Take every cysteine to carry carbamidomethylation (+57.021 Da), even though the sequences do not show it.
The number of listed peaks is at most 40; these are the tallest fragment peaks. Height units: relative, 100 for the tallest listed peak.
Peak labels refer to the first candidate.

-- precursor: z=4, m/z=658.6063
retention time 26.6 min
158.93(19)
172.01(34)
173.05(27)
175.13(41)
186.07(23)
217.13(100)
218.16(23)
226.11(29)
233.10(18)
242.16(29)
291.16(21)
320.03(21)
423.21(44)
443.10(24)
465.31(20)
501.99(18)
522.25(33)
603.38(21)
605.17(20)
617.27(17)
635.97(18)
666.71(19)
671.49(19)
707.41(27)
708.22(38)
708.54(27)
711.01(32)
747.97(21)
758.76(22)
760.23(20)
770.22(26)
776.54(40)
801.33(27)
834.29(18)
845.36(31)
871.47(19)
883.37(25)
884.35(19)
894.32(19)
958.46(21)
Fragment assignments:
y3: 291.16
y5: 465.31
y5 2+: 233.10
y6: 522.25
y8: 708.22
y9: 845.36
y9 2+: 423.21
y10: 958.46
y13 2+: 666.71
y15 2+: 758.76
y20 3+: 711.01
y23 3+: 834.29
b8 2+: 501.99
b12 2+: 707.41
b15 2+: 894.32
y2-H2O: 186.07
a2: 217.13
ID: MLKKPKFELGKLMELHGEGSSSGK (0.99)
Modified residues: none | Chemical formula: C116H195N31O34S2 | Theoretical neutral mass: 2630.3924 Da | Mass error: +1.4 ppm | Explained intensity: 47% | Bonds covered: 12 of 23 | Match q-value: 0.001 | Source protein: Small ribosomal subunit protein eS1 (RPS3A, P61247) | Location: 217-240 | Residues whose order the peaks leave open: L2-K4, P5-E8, G10-K11, M13-E14, G17-E18, S22-K24

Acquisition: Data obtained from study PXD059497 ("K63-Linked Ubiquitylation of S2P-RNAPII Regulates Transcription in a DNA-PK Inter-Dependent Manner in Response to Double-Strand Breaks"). Species: Homo sapiens. Experimental condition: strain: U2OS; material: cell lysate immunoprecipitate; treatment: neocarzinostatin; time: 2 h; antibody: control IgG; extract: immunoprecipitation, on-bead digestion. The digest was prepared with trypsin. MS instrument: Orbitrap Fusion Lumos | fragmentation: HCD. Fragments were measured at unit resolution, so match them within 0.5 m/z.